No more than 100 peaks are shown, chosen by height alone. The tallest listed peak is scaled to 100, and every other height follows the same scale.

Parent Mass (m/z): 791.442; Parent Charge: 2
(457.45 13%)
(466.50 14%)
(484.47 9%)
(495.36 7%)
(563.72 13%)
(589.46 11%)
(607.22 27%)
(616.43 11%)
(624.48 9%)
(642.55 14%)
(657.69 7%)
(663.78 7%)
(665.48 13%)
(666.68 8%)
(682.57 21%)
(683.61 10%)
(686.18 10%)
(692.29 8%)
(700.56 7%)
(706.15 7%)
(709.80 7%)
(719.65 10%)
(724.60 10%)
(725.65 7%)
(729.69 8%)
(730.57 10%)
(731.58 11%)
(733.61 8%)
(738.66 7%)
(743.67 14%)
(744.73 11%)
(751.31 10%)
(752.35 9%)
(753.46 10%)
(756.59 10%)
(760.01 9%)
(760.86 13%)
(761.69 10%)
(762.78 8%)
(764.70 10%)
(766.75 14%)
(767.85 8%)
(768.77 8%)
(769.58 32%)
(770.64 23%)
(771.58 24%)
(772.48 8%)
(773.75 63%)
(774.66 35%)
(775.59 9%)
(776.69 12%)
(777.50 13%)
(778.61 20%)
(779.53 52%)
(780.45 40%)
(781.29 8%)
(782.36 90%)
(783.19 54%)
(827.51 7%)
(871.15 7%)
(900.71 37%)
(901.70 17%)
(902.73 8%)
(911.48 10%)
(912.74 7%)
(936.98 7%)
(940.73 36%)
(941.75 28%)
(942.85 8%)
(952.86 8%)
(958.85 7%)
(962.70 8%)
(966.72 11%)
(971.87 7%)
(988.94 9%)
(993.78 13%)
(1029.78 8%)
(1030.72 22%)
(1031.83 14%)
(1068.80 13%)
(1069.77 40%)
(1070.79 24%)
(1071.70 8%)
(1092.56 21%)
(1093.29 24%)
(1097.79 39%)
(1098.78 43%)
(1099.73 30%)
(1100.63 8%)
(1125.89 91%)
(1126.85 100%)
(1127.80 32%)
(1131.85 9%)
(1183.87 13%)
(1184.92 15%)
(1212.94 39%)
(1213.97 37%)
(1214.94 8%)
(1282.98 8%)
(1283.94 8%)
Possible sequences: {"ANAISPGAIPTPAFVR": "fairly confident, 90%"}
Formula: C72H116N20O20; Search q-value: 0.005; Neutral mass: 1580.869 Da
Matched peaks: y5 589.46, y8 900.71, y9 971.87, y11 1125.89, y11++ 563.72, y12 1212.94, y12++ 607.22, y13++ 663.78, b5 457.45, b8 682.57, b11 993.78, b8-NH3 665.48, b9-NH3 778.61, parent-H2O++ 782.36, b8 isotope 683.61, y8 isotope 901.70, y12 isotope 1213.97

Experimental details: Taxon: Selaginella moellendorffii. Proteolytic enzyme: trypsin. MS used: Orbitrap Fusion Lumos. Fragment m/z values are accurate only to about 0.5.